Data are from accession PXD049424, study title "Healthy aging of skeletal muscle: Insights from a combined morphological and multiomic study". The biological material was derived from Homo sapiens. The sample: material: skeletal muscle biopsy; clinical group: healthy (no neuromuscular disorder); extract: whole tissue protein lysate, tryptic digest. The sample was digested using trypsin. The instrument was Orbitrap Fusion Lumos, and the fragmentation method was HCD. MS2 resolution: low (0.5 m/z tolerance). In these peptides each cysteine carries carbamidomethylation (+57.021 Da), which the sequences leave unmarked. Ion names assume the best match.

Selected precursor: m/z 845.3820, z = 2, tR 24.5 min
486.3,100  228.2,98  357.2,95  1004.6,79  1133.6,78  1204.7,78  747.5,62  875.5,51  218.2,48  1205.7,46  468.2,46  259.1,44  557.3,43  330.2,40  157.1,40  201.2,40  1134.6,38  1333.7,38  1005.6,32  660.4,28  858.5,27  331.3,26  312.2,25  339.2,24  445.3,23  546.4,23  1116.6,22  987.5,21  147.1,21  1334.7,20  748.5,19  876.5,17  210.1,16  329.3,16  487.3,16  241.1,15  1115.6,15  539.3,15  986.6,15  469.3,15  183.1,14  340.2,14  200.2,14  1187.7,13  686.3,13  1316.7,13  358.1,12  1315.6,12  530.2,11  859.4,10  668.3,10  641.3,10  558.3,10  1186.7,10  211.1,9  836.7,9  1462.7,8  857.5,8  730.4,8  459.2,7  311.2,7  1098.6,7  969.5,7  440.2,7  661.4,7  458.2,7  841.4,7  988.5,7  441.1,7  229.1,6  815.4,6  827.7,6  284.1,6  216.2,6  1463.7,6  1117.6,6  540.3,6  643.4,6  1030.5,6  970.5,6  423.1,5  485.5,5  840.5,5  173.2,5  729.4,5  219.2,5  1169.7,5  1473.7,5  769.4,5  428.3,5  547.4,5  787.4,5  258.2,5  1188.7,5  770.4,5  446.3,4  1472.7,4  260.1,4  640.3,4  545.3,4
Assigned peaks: 147.1 [y1] | 157.1 [b1] | 200.2 [a2 or y2-H2O] | 201.2 [y2-NH3] | 210.1 [b2-H2O] | 218.2 [y2] | 228.2 [b2] | 329.3 [a3] | 331.3 [y3] | 339.2 [b3-H2O] | 357.2 [b3] | 358.1 [b3 isotope] | 428.3 [y4-NH3] | 445.3 [y4] | 446.3 [y4 isotope] | 458.2 [a4] | 468.2 [b4-H2O] | 486.3 [b4] | 487.3 [b4 isotope] | 539.3 [b5-H2O] | 546.4 [y5] | 547.4 [y5 isotope] | 557.3 [b5] | 558.3 [b5 isotope] | 643.4 [y6-NH3] | 660.4 [y6] | 661.4 [y6 isotope] | 668.3 [b6-H2O] | 686.3 [b6] | 729.4 [y7-H2O] | 730.4 [y7-NH3] | 747.5 [y7] | 748.5 [y7 isotope] | 787.4 [a7] | 815.4 [b7] | 836.7 [parent-H2O++] | 857.5 [y8-H2O] | 858.5 [y8-NH3] | 859.4 [y8-NH3 isotope] | 875.5 [y8] | 876.5 [y8 isotope] | 986.6 [y9-H2O] | 987.5 [y9-NH3] | 988.5 [y9-NH3 isotope] | 1004.6 [y9] | 1005.6 [y9 isotope] | 1030.5 [b9] | 1115.6 [y10-H2O] | 1116.6 [y10-NH3] | 1117.6 [y10-NH3 isotope] | 1133.6 [y10] | 1134.6 [y10 isotope] | 1186.7 [y11-H2O] | 1187.7 [y11-NH3] | 1188.7 [y11-NH3 isotope] | 1204.7 [y11] | 1205.7 [y11 isotope] | 1315.6 [y12-H2O] | 1316.7 [y12-NH3] | 1333.7 [y12] | 1334.7 [y12 isotope] | 1462.7 [y13] | 1463.7 [y13 isotope] | 1472.7 [b13] | 1473.7 [b13 isotope]
Sequences that fit:
#1 (fo)-QAEEAEEQSNTNLAK 85%
#2 other 15%
Molecular formula: C67H108N20O31 | Theoretical neutral mass: 1688.7489 Da | Mass error: +0.3 ppm | Bonds covered: 14 of 14 | Protein match: Myosin-2 (MYH2, Q9UKX2) | Position in protein: 1887-1901 | Protein's organism: Homo sapiens